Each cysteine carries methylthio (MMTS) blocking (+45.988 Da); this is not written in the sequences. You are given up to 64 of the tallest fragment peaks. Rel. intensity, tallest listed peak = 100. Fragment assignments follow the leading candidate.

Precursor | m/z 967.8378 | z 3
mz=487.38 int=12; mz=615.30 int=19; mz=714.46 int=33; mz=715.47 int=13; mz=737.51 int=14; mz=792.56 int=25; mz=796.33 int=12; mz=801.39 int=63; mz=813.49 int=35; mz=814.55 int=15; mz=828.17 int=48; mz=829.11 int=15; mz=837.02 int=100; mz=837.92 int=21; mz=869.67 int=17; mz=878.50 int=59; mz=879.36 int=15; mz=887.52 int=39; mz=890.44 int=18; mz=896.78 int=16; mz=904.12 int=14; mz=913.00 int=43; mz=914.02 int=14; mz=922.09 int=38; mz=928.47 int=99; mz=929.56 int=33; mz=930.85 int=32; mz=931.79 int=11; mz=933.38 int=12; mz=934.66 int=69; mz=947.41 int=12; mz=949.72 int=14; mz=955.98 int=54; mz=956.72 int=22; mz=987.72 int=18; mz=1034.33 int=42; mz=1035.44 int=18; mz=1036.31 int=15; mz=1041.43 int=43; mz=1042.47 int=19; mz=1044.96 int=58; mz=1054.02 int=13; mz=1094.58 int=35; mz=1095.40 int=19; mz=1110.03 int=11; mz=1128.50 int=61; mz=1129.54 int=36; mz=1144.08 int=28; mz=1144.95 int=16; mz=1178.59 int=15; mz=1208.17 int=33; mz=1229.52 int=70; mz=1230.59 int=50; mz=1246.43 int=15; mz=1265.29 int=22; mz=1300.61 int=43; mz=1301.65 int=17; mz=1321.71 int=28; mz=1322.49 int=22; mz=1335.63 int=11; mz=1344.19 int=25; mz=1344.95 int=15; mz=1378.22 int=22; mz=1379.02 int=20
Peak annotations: 487.38 -> y(4), 615.30 -> y(5), 714.46 -> y(6), 813.49 -> y(7), 928.47 -> y(8), 1041.43 -> y(9), 1128.50 -> y(10), 1229.52 -> y(11), 1300.61 -> y(12), 934.66 -> y(18)^2, 1054.02 -> y(20)^2, 1110.03 -> y(21)^2, 1178.59 -> y(22)^2, 1344.19 -> y(25)^2, 933.38 -> b(8), 1034.33 -> b(9), 1246.43 -> b(11), 737.51 -> b(14)^2, 801.39 -> b(15)^2, 837.02 -> b(16)^2, 887.52 -> b(17)^2, 930.85 -> b(18)^2, 987.72 -> b(19)^2, 1044.96 -> b(20)^2, 1094.58 -> b(21)^2, 1144.08 -> b(22)^2, 1208.17 -> b(23)^2, 1265.29 -> b(24)^2, 1321.71 -> b(25)^2, 1378.22 -> b(26)^2, 796.33 -> b(7) or y(7)-17, 715.47 -> y(6) isotope, 814.55 -> y(7) isotope, 929.56 -> y(8) isotope, 1035.44 -> b(9) isotope, 1042.47 -> y(9) isotope, 1129.54 -> y(10) isotope, 1230.59 -> y(11) isotope, 1301.65 -> y(12) isotope
Interpretation: TISEDHIHTPDLGGQATSIDVVQNIIK
Confidence: 99%
Modified residues: none
Formula: C125H205N35O44
Matched intensity: 70%
Bonds covered: 20 of 26
From protein: Isopropylmalate dehydrogenase-like domain-containing protein (BEMITA_LOCUS13554, A0A9P0F7K2)
Neutral mass: 2900.492 Da
Order not shown by the fragments: T1-I2, S3-D5, P10-D11, L12-G14

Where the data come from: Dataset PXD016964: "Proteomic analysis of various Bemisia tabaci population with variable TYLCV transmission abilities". Organism of origin: Bemisia tabaci. Sample conditions: material: whole adult insects; medium: cotton seedlings. The digestion used trypsin. Analysis was carried out on LTQ Orbitrap Velos. Fragments were measured at unit resolution, so match them within 0.5 m/z.